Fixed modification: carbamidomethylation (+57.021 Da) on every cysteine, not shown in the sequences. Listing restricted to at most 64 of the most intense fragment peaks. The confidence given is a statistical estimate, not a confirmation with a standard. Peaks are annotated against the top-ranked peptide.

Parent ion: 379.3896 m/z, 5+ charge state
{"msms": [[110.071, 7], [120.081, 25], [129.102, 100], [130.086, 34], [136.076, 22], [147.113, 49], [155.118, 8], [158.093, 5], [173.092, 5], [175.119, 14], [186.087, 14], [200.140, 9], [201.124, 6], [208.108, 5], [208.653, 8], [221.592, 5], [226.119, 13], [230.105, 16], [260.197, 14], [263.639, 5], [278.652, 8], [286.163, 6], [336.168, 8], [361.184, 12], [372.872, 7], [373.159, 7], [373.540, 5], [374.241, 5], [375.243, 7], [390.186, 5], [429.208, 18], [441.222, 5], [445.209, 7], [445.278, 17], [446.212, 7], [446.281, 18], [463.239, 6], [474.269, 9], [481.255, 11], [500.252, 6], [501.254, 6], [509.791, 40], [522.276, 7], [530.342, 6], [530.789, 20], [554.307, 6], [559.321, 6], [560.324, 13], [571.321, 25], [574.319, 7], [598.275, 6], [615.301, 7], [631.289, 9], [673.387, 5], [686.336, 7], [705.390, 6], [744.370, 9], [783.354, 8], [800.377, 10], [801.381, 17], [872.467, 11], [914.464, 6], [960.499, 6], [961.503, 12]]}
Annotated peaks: no assignments
Likeliest peptide: no reliable match
Neutral mass: 1891.912 Da

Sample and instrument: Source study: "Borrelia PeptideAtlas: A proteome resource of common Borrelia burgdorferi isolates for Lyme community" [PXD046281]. The sample is from Borreliella burgdorferi. The sample: run type: fraction series; strain: B31-5A4; extract: total proteome, high pH reversed-phase fractionation; fraction: fraction 13.